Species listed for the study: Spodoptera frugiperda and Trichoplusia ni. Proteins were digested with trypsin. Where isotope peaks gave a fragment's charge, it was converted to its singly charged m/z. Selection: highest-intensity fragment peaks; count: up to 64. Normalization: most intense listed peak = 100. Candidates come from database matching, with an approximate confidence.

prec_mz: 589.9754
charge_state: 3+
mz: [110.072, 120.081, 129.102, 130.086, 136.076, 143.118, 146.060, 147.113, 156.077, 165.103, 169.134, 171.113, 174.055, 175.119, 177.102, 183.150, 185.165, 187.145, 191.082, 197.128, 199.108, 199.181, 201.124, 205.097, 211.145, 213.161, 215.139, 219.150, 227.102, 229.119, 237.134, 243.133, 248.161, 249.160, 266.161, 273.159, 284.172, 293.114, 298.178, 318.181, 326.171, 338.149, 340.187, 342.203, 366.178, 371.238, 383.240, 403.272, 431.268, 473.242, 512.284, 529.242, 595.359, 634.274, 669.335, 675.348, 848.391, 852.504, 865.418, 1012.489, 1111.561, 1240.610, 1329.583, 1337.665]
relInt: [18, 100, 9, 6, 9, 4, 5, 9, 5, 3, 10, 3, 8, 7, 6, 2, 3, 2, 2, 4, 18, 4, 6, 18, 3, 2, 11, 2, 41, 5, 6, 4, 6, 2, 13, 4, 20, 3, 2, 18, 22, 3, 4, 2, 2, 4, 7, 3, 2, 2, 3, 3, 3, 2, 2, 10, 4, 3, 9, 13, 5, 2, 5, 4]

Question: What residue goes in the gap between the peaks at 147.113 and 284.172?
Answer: The gap equals 137.059 and corresponds to histidine (H), which has a residue mass of 137.059.

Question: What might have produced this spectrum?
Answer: FGLLPEVFW[Trp->Kynurenin]YEVHK (prob. 0.90)

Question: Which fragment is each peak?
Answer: 120.081 Imm-F; 227.102 int(PE); 326.171 int(PEV); 284.172 y2; 205.097 b2; 110.072 Imm-H; 199.108 int(PE-CO); 318.181 b3; 1012.489 y7; 266.161 y2-H2O; 675.348 y5; 136.076 Imm-Y; 129.102 y1-H2O; 147.113 y1; 865.418 y6; 383.240 y3; 177.102 a2; 201.124 int(EV-CO); 237.134 int(VH); 130.086 y1-NH3; 1111.561 y8; 229.119 int(EV); 848.391 y6-NH3; 1337.665 y10; 340.187 int(LPE); 143.118 int(GL-CO); 338.149 int(FW[Trp->Kynurenin]); 171.113 int(GL); 403.272 a4; 512.284 y4; 211.145 int(LP); 529.242 int(YEVH); 293.114 int(YE); 431.268 b4; 473.242 int(PEVF); 1240.610 y9; 366.178 int(EVH); 183.150 int(LP-CO); 669.335 y10²⁺

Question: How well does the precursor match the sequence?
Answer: Calc. m/z 589.9750, error +0.7 ppm.

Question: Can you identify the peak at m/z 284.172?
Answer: m/z 284.172 is labelled y2, which refers to the last 2 residues (HK), charge 1+.

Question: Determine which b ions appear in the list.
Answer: b2, b3 and b4.